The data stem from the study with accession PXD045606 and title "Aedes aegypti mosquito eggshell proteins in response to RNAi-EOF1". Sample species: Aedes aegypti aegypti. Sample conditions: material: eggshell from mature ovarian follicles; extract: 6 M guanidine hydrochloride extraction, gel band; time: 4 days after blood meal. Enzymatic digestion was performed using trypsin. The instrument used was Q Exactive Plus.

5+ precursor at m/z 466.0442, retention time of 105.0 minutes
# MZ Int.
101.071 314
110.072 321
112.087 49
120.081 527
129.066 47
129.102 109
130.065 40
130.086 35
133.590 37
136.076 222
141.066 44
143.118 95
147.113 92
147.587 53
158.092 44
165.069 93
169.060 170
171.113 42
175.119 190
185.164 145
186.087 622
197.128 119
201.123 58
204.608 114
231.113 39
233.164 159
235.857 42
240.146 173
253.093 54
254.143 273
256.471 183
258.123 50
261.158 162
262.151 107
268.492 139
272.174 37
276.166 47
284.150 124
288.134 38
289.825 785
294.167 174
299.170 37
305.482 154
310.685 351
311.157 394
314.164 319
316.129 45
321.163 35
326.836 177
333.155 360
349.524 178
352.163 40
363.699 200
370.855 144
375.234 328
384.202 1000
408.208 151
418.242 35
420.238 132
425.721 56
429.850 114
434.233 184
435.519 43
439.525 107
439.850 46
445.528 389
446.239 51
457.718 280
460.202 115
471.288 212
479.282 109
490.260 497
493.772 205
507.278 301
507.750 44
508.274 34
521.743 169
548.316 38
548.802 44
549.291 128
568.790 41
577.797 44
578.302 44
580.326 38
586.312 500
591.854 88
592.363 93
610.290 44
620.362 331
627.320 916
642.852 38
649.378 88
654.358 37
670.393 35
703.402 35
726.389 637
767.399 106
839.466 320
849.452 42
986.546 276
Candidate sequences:
* RHNVLM(ox)M(ox)QLGQFLVHDISR (very high)
Modifications: oxidation on M6 and oxidation on M7; Formula: C100H164N32O28S2; Precursor mass error: +0.5 ppm; Bonds covered: 16 of 18; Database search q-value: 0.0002; Neutral mass: 2325.185 Da; Order not shown by the fragments: R1-H2, G10-Q11
Assigned peaks: 101.071 is Q immonium, 110.072 is H immonium, 112.087 is R-NH3 immonium, 120.081 is F immonium, 143.118 is internal-LG-CO, 147.587 is b2²⁺, 158.092 is y1-NH3, 171.113 is internal-LG, 175.119 is y1, 186.087 is internal-GQ, 201.123 is internal-IS, 204.608 is b3²⁺, 233.164 is internal-FL-CO, 253.093 is internal-HD, 254.143 is b4²⁺, 256.471 is b6³⁺, 261.158 is internal-FL, 262.151 is y2, 294.167 is b2, 299.170 is internal-QLG, 305.482 is b7³⁺, 310.685 is b5²⁺, 314.164 is y5²⁺, 333.155 is internal-GQF, 352.163 is internal-VHD, 363.699 is y6²⁺, 375.234 is y3, 384.202 is b6²⁺, 408.208 is b3, 420.238 is y7²⁺, 446.239 is internal-LGQF, 457.718 is b7²⁺, 479.282 is a4, 490.260 is y4, 493.772 is y8²⁺, 507.278 is b4, 521.743 is b8²⁺, 548.802 is y9-H2O²⁺, 549.291 is y9-NH3²⁺, 577.797 is y10-NH3²⁺, 578.302 is y10-NH3²⁺ iso1, 586.312 is y10²⁺, 592.363 is a5, 610.290 is y5-NH3, 620.362 is b5, 627.320 is y5, 642.852 is y11²⁺, 703.402 is b6-CH4SO, 726.389 is y6, 767.399 is b6, 839.466 is y7, 986.546 is y8